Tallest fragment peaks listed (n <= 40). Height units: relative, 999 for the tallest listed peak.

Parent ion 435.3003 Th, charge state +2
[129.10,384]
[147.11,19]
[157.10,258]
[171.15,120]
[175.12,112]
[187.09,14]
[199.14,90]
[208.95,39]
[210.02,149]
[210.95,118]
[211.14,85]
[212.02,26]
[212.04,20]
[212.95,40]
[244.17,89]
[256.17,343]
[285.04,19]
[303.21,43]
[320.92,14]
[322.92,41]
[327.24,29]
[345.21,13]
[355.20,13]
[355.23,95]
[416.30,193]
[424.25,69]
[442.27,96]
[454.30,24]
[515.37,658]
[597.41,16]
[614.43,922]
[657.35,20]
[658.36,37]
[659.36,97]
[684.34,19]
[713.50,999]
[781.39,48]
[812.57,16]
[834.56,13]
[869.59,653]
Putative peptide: GVVVVIKR 99%
Modifications: none | Chemical formula: C40H76N12O9 | Calculated monoisotopic mass: 868.5858 Da | Precursor mass error: +0.3 ppm | Bond coverage: 7 of 7 | From protein: Large ribosomal subunit protein eL28 (RPL28, P46779) | Taxon: Homo sapiens | Measured neutral mass: 868.586 Da | Residues whose order the peaks leave open: none
Annotated peaks:
[129.10,384] <a2>
[147.11,19] <?>
[157.10,258] <b2>
[171.15,120] <internal VV-CO>
[175.12,112] <y1>
[187.09,14] <?>
[199.14,90] <internal VV>
[208.95,39] <?>
[210.02,149] <?>
[210.95,118] <?>
[211.14,85] <?>
[212.02,26] <?>
[212.04,20] <?>
[212.95,40] <?>
[244.17,89] <?>
[256.17,343] <b3>
[285.04,19] <?>
[303.21,43] <y2>
[320.92,14] <?>
[322.92,41] <?>
[327.24,29] <a4>
[345.21,13] <?>
[355.20,13] <?>
[355.23,95] <b4>
[416.30,193] <y3>
[424.25,69] <?>
[442.27,96] <?>
[454.30,24] <b5>
[515.37,658] <y4>
[597.41,16] <y5-NH3>
[614.43,922] <y5>
[657.35,20] <?>
[658.36,37] <?>
[659.36,97] <?>
[684.34,19] <?>
[713.50,999] <y6>
[781.39,48] <?>
[812.57,16] <y7>
[834.56,13] <?>
[869.59,653] <parent>

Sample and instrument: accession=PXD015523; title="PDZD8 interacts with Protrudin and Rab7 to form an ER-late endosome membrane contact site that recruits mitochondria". Sample origin: Homo sapiens. Sample details: strain: HCT116; material: cells; treatment: DSP crosslinking; extract: immunoprecipitation, on-bead tryptic digest. Proteins were subjected to digestion with trypsin. MS instrument: Q Exactive Plus. Fragment peaks have been charge-reduced to 1+ wherever their charge could be determined.